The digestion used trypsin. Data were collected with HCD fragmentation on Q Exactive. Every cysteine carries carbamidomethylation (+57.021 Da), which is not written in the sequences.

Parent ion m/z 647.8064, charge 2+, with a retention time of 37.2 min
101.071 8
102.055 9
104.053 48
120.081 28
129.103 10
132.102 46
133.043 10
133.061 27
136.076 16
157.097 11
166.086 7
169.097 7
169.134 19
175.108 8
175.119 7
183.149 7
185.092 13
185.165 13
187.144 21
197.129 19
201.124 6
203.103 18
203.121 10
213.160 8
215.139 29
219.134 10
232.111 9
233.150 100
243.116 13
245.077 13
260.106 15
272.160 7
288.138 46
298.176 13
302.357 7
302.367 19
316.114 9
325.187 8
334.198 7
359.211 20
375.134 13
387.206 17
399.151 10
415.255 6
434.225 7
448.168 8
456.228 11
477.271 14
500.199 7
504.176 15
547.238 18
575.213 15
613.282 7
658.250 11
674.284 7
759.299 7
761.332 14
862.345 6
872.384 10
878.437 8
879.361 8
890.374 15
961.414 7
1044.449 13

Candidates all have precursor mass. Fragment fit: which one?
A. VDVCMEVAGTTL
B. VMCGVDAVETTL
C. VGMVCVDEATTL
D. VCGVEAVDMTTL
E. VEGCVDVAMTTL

Candidate C: VGMVCVDEATTL.

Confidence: 99%
Identified fragments: 102.055 imm E; 104.053 imm M; 129.103 a2; 132.102 y1; 133.043 imm C(cam); 157.097 b2; 215.139 y2-H2O; 233.150 y2; 288.138 b3; 316.114 internal DEA; 334.198 y3; 359.211 a4; 375.134 internal CVD; 387.206 b4; 448.168 internal GMVC; 504.176 internal CVDE; 547.238 b5; 761.332 b7; 890.374 b8; 961.414 b9; 1044.449 b10-H2O